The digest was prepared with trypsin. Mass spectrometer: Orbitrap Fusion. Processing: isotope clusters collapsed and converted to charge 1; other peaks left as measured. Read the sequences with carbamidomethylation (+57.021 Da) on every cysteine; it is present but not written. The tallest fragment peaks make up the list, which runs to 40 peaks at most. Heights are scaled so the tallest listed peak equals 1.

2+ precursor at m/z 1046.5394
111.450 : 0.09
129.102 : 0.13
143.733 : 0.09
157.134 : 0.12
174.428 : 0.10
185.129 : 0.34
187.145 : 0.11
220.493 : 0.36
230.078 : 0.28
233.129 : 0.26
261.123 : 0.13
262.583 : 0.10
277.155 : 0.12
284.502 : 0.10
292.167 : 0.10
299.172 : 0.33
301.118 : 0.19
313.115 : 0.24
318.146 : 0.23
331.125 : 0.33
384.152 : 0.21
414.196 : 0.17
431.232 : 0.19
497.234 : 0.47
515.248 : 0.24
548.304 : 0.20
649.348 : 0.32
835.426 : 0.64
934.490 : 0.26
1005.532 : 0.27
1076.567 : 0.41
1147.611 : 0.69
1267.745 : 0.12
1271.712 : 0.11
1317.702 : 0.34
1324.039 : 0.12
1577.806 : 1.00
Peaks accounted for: 548.30 = y5, 649.35 = y6, 835.43 = y7, 934.49 = y8, 1005.53 = y9, 1076.57 = y10, 1147.61 = y11, 1317.70 = y13, 1577.81 = y15, 185.13 = b2, 299.17 = b3, 414.20 = b4, 515.25 = b5, 129.10 = y1-H2O, 497.23 = b5-H2O, 157.13 = a2, 230.08 = internal-ND, 233.13 = internal-PY-CO, 261.12 = internal-PY, 313.12 = internal-NDT-H2O, 318.15 = internal-PYG, 331.13 = internal-NDT
Proposed sequence: IANDTPYGLAAAVWTSNLSK
Est. probability: 99%
Close rivals: none close
Elemental formula: C94H146N24O30; Theoretical neutral mass: 2091.0637 Da; Share of listed intensity explained: 78%; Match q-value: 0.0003